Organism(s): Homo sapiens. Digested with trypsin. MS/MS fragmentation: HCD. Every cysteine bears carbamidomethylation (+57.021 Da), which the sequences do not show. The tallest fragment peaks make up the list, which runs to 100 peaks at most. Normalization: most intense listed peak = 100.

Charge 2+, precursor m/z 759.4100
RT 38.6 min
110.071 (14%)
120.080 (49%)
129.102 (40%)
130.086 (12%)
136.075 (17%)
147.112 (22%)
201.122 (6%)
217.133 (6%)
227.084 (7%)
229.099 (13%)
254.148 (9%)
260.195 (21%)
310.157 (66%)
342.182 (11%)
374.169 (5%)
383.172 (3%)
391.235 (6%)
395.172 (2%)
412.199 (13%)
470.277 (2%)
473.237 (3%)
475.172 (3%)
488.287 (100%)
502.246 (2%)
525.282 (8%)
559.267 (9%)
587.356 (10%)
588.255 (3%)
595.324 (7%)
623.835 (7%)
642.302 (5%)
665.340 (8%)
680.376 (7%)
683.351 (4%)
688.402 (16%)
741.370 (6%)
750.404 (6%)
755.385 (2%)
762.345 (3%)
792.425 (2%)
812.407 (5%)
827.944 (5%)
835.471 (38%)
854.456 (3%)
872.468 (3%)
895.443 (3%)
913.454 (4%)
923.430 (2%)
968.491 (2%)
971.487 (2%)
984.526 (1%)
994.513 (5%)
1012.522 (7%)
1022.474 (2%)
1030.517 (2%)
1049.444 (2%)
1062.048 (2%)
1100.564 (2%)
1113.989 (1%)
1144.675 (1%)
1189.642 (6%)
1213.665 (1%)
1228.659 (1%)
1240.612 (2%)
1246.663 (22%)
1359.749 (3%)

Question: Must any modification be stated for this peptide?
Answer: Yes: biotinylation on K5.

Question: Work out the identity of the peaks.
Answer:
| m/z | ion |
|---|---|
| 147.112 | y1 +K |
| 260.195 | y2 +L |
| 391.235 | y3 +M |
| 488.287 | y4 +P |
| 587.356 | y5 +V |
| 688.402 | y6 +T |
| 835.471 | y7 +F |
| 1189.642 | y8 +K[+226.0776] |
| 595.324 | y8++ |
| 1246.663 | y9 +G |
| 623.835 | y9++ |
| 1359.749 | y10 +L |
| 680.376 | y10++ |
| 683.351 | b5 |
| 129.102 | y1-H2O |
| 130.086 | y1-NH3 |
| 470.277 | y4-H2O |
| 1228.659 | y9-H2O |
| 254.148 | b3-H2O |
| 665.340 | b5-H2O |
| 812.407 | b6-H2O |
| 913.454 | b7-H2O |
| 1012.522 | b8-H2O |
| 1240.612 | b10-H2O |
| 750.404 | p-H2O++ |
| 201.122 | TV internal |
| 229.099 | PM internal |
| 342.182 | PML internal |
| 412.199 | GK[+226.0776] internal |
| 502.246 | K[+226.0776]F internal |
| 525.282 | LGK[+226.0776] internal |
| 559.267 | GK[+226.0776]F internal |
| 120.080 | imm. F |

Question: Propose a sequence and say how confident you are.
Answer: GTLGK[+226.0776]FTVPMLK, high

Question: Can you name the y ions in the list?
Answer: y1, y2, y3, y4, y5, y6, y7, y8, y9 and y10.

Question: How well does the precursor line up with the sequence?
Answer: Taking 759.4146 as the calculated m/z, the error equals -6.0 ppm.

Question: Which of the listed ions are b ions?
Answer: b5.